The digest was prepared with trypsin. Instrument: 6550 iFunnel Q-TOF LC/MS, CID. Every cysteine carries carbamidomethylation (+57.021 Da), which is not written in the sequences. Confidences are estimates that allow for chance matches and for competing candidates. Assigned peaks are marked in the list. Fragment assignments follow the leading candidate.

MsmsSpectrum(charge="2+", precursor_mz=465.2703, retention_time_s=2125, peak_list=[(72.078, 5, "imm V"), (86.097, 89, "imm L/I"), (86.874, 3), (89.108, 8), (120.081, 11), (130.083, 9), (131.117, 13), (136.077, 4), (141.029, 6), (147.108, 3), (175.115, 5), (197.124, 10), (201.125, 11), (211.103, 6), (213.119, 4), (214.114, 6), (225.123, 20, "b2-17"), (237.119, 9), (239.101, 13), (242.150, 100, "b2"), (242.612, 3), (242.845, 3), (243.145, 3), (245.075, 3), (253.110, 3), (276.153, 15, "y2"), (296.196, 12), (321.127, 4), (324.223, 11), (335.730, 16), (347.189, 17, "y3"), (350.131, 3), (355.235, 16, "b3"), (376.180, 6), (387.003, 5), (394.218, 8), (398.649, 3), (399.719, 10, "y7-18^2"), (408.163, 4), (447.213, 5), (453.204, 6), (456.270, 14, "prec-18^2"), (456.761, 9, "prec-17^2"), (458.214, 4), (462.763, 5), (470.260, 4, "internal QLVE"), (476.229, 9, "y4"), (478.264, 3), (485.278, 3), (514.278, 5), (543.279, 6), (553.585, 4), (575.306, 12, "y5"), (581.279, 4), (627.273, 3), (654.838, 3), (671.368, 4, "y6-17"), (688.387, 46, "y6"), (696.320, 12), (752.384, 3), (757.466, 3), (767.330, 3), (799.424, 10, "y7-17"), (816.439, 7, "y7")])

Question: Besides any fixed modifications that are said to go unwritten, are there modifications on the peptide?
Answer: None.

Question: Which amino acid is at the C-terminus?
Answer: Lysine [K].

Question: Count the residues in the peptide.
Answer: 8 amino acid residues.

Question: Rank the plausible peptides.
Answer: LQLVEAEK
How sure: 99%